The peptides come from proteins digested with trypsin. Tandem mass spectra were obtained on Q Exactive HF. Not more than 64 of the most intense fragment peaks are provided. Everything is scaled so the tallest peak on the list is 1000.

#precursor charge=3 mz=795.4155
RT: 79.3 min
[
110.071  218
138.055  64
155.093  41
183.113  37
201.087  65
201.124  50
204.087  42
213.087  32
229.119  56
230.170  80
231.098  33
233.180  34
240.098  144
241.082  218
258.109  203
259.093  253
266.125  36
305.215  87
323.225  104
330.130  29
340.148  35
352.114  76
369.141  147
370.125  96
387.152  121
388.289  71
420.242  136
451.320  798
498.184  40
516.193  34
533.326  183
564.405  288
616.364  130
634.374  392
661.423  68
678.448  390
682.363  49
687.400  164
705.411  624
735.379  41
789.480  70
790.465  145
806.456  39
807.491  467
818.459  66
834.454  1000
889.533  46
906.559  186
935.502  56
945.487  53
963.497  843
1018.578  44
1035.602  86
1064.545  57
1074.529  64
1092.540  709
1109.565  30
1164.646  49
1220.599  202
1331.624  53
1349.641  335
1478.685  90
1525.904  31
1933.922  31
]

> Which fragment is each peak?
834.454: b(5)
963.497: b(6)
451.320: y(1)
1092.540: b(7)
705.411: b(4)
807.491: y(4)
634.374: b(3)
678.448: y(3)
1349.641: b(9)
564.405: y(2)
259.093: internal EE
241.082: internal EE-H2O
258.109: internal EQ
1220.599: b(8)
906.559: y(5)
533.326: b(2)
687.400: b(4)-H2O
369.141: internal EEQ-H2O
790.465: y(4)-NH3
240.098: internal EQ-H2O
420.242: b(1)
616.364: b(3)-H2O
387.152: internal EEQ
1478.685: b(10)
305.215: cleaved tag
1035.602: y(6)
789.480: y(4)-H2O
661.423: y(3)-NH3
201.087: internal AE
1074.529: b(7)-H2O
1064.545: a(7)
935.502: a(6)
229.119: internal EV
945.487: b(6)-H2O
1331.624: b(9)-H2O
201.124: internal EV-CO
1164.646: y(7)
889.533: y(5)-NH3
1018.578: y(6)-NH3
806.456: a(5)
516.193: internal EEEQ
231.098: internal EE-CO
1933.922: b(14)
330.130: internal AEE

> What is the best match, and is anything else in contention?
{"(+304.21)-DITAEEEQEEVENLK(+304.21)": 0.99}